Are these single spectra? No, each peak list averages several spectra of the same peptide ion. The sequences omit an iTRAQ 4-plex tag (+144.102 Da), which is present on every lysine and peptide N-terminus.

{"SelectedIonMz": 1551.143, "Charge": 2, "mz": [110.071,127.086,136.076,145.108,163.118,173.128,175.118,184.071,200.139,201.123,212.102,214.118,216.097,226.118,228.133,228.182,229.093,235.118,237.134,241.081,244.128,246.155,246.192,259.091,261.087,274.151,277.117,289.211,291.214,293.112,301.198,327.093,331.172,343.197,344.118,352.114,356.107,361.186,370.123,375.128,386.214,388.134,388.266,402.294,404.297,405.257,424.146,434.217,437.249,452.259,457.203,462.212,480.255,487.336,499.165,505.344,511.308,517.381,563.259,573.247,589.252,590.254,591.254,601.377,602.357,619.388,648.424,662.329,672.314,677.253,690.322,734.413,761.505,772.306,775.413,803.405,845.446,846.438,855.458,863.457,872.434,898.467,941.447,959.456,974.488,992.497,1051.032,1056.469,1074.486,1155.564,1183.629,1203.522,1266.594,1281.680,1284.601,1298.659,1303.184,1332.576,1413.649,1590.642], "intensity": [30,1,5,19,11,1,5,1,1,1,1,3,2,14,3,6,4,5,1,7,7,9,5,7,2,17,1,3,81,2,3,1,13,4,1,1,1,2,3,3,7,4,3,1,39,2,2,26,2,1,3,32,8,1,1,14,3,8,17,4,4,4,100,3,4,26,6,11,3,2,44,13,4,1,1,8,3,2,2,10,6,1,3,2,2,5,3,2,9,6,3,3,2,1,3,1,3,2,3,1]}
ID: EGMEVLS[+79.9663]SDEEEEEEYEEDNTLK (confidence 60%) / EGMEVLSS[+79.9663]DEEEEEEYEEDNTLK (confidence 35%)
Taxon: Plasmodium falciparum
Explained peaks (best match): Y immonium (136.076); intact tag (145.108); internal NT (216.097); internal EE-18 (241.081); a1 (246.155); internal EE (259.091); internal ME (261.087); b1 (274.151); y1 (291.214); internal EY (293.112); b2 (331.172); internal EEE-18 (370.123); internal EEE (388.134); y2 (404.297); a3 (434.217); b3 (462.212); y3-18 (487.336); y3 (505.344); a4 (563.259); b4-18 (573.247); b4 (591.254); y4-18 (601.377); y4-17 (602.357); y4 (619.388); a5 (662.329); b5-18 (672.314); b5 (690.322); y5 (734.413); a6 (775.413); b6 (803.405); y6-18 (845.446); y6-18 M+1 (846.438); y6 (863.457); b7-98 (872.434); b8-98 (959.456); y7-18 (974.488); y7 (992.497); b9-98 (1074.486); y8 (1155.564); b10-98 (1203.522); y9-18 (1266.594); y9 (1284.601); b11-98 (1332.576); y10 (1413.649); b13-98 (1590.642)

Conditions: Organism of origin: Plasmodium falciparum. Fragmentation method: HCD.